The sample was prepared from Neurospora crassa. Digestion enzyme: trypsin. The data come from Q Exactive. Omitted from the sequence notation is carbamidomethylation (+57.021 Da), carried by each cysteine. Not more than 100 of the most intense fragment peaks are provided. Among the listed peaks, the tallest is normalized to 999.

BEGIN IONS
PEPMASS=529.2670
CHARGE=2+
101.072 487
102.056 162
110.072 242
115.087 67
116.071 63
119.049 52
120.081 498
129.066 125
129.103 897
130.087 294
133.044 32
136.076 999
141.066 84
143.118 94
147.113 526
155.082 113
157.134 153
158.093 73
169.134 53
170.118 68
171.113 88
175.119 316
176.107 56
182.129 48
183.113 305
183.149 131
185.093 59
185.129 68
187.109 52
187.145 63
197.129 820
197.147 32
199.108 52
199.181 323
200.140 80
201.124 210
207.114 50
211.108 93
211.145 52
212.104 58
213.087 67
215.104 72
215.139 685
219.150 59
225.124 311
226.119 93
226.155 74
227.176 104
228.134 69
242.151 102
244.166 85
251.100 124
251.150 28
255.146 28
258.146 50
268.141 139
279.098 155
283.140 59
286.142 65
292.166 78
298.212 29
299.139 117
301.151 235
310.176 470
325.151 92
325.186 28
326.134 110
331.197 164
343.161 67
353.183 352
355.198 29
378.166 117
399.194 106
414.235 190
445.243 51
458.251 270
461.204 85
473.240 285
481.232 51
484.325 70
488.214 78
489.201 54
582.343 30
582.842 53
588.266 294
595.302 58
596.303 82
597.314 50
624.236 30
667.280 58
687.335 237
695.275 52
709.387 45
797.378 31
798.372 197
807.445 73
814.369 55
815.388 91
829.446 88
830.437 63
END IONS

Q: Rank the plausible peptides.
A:
1. ELQVDYYK 90%

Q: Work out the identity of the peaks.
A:
imm(Q) 101.072
a1 102.056
y1-H2O 129.103
y1-NH3 130.087
imm(Y) 136.076
y1 147.113
a2 215.139
b2-H2O 225.124
y2-H2O 292.166
y2 310.176
internal QVD 343.161
b3-H2O 353.183
internal VDY 378.166
y6-H2O^2 399.194
y3 473.240
y4 588.266
y5 687.335
y6-H2O 797.378
y6-NH3 798.372
y6 815.388

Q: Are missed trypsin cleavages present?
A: No site was missed.

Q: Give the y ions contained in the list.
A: y1, y2, y3, y4, y5 and y6.